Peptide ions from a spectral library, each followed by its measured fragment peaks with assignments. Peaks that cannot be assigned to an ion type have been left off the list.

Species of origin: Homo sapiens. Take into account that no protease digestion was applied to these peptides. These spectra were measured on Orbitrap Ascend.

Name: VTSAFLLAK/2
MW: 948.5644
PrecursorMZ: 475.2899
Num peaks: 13
120.081 19 F immonium
129.102 15 y1-H2O
147.113 6 y1
173.129 31 a2
183.113 5 b2-H2O
201.124 20 b2
218.151 5 y2
306.145 9 internal SAF
331.235 9 y3
591.389 11 y5
662.425 9 y6
749.455 100 y7
850.499 44 y8
Match confidence: very high

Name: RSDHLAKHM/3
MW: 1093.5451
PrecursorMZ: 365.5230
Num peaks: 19
110.071 81 H immonium
150.058 11 y1
200.141 6 internal AK
248.617 29 b4^2
269.107 7 y2-H2O
287.118 46 y2
305.158 6 b5^2
359.168 100 b3
415.212 8 y3
464.250 9 b8-H2O^2
468.235 60 a4
478.216 10 b4-H2O
486.251 15 y4
496.227 64 b4
652.354 7 a6
680.347 16 b6
808.447 26 b7
927.494 21 b8-H2O
1094.555 23 prec
Match confidence: very high

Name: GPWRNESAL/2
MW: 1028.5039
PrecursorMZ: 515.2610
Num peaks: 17
127.087 13 a2
132.102 35 y1
159.092 9 W immonium
203.140 19 y2
400.195 8 internal RNE
414.195 14 b7^2
440.708 8 b8-H2O^2
441.200 10 b8-NH3^2
497.261 9 b4
689.360 10 y6
740.346 22 b6
809.375 35 b7-H2O
827.381 53 b7
870.424 47 a8
875.435 36 y7
881.393 10 b8-NH3
898.414 100 b8
Match confidence: very high

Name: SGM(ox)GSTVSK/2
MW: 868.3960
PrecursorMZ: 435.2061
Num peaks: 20
129.102 38 y1-H2O
130.087 16 y1-NH3
145.061 7 b2
147.113 19 y1
216.135 6 y2-H2O
228.098 12 b3-CH4SO
234.145 34 y2
292.097 6 b3
333.214 5 y3
372.152 5 b5-CH4SO
391.690 7 y8^2
426.201 10 prec-H2O^2
521.293 8 y5
560.307 5 y6-H2O
578.315 100 y6
661.354 62 y7-CH4SO
708.320 8 y7-NH3
718.375 23 y8-CH4SO
725.350 46 y7
782.369 7 y8
Match confidence: very high